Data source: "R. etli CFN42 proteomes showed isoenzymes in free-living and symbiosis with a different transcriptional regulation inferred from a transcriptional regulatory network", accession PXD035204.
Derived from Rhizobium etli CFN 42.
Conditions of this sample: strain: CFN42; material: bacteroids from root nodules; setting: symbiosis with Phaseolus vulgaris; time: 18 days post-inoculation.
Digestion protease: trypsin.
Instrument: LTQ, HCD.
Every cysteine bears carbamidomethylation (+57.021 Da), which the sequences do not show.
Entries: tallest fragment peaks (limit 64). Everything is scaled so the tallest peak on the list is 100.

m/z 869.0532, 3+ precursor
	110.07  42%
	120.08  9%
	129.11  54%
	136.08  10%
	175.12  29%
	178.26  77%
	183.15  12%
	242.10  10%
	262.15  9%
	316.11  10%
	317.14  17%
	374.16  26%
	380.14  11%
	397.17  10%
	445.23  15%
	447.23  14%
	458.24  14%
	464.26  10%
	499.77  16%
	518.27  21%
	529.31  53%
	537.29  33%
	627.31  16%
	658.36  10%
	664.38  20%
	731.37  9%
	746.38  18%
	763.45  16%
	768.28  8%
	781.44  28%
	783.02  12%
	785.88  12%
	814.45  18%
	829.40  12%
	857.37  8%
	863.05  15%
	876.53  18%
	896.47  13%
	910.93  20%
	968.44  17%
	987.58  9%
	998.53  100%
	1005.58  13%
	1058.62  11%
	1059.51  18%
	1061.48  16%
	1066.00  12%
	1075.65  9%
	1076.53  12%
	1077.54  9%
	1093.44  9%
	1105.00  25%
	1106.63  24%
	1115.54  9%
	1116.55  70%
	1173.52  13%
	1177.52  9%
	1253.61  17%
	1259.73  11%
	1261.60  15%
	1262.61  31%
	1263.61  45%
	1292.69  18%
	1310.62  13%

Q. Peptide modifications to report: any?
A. No modification to report.

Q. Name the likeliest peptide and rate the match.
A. QMHSWDYSGPYHGYDGFAIFAR - 98%

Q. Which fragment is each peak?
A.
- 1116.55: y10
- 110.07: H immonium
- 175.12: y1
- 781.44: y7
- 1105.00: y19²⁺
- 910.93: y16²⁺
- 1253.61: y11
- 968.44: y17²⁺
- 1061.48: y18²⁺
- 627.31: y11²⁺
- 863.05: precursor-H2O³⁺
- 896.47: y8
- 1173.52: y20²⁺
- 785.88: y14²⁺
- 829.40: y15²⁺
- 380.14: b3-NH3
- 136.08: Y immonium
- 397.17: b3
- 242.10: b2-H2O
- 120.08: F immonium
- 768.28: b6-NH3

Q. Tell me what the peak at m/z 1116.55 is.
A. The ion y10 accounts for m/z 1116.55: the last 10 residues (GYDGFAIFAR), charge 1+.

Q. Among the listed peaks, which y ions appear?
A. y1, y7, y8, y10, y11, y14, y15, y16, y17, y18, y19 and y20.

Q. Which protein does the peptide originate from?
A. Nitrogenase protein alpha chain (RHE_PD00201, Q8KIN7), residues 448 to 469 (shared; other genes: 1).